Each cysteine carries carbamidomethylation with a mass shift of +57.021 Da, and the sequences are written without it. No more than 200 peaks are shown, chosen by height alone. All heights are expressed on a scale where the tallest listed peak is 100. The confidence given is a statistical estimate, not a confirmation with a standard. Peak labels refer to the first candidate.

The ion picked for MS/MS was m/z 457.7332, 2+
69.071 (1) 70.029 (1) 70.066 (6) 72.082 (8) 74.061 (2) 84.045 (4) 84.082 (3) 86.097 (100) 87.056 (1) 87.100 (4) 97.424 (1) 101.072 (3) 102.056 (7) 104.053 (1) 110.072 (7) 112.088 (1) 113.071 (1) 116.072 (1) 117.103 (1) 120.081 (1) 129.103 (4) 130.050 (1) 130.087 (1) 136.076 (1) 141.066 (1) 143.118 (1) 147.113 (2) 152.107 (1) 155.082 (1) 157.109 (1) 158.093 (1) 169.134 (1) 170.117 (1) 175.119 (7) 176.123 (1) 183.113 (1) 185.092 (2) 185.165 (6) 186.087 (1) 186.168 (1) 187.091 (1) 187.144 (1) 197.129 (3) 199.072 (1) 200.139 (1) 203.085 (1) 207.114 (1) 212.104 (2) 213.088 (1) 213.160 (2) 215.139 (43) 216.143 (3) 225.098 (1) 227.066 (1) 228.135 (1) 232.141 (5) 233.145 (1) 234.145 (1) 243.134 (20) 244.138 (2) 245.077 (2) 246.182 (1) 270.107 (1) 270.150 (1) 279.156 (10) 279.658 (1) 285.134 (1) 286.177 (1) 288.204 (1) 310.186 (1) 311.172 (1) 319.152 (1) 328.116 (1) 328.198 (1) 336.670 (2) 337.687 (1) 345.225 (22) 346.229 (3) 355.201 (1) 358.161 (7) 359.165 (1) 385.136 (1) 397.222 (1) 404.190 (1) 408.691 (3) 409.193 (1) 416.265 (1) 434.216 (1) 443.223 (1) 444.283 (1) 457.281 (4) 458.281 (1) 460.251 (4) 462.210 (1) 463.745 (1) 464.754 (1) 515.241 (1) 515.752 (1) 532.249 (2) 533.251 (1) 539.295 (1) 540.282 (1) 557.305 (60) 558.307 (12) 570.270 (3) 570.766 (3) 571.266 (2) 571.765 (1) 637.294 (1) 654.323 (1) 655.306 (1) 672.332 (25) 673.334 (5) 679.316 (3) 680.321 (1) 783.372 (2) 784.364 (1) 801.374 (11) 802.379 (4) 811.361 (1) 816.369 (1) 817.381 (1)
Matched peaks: 70.066 Imm-P, 84.045 Imm-E-H2O, 86.097 Imm-L/I, 87.100 Imm-L/I isotope, 102.056 Imm-E, 112.088 Imm-R-NH3, 157.109 y(1)-H2O, 158.093 y(1)-NH3, 175.119 y(1), 176.123 y(1) isotope, 185.092 int(DP-CO), 213.088 int(DP), 215.139 a(2), 216.143 a(2) isotope, 227.066 int(ED-H2O), 243.134 b(2), 244.138 b(2) isotope, 245.077 int(ED), 270.107 int(PDG), 270.150 y(5)-H2O^2, 279.156 y(5)^2, 279.658 y(5)^2 isotope, 288.204 y(2), 328.116 int(DPD), 328.198 y(3)-NH3, 336.670 y(6)^2, 345.225 y(3), 346.229 y(3) isotope, 358.161 b(3), 359.165 b(3) isotope, 385.136 int(DPDG), 443.223 y(4)-NH3, 460.251 y(4), 539.295 y(5)-H2O, 540.282 y(5)-NH3, 557.305 y(5), 558.307 y(5) isotope, 654.323 y(6)-H2O, 655.306 y(6)-NH3, 672.332 y(6), 673.334 y(6) isotope, 801.374 y(7), 802.379 y(7) isotope
Top candidate: LEDPDGIR (99%)
Theoretical neutral mass: 913.4505 Da
Precursor mass error: +1.5 ppm
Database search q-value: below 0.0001
Organism: Photorhabdus laumondii

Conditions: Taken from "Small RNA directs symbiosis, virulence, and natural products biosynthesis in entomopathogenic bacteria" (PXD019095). Sample: Photorhabdus laumondii. Digestion of the proteins employed trypsin. Analysis was carried out on Q Exactive.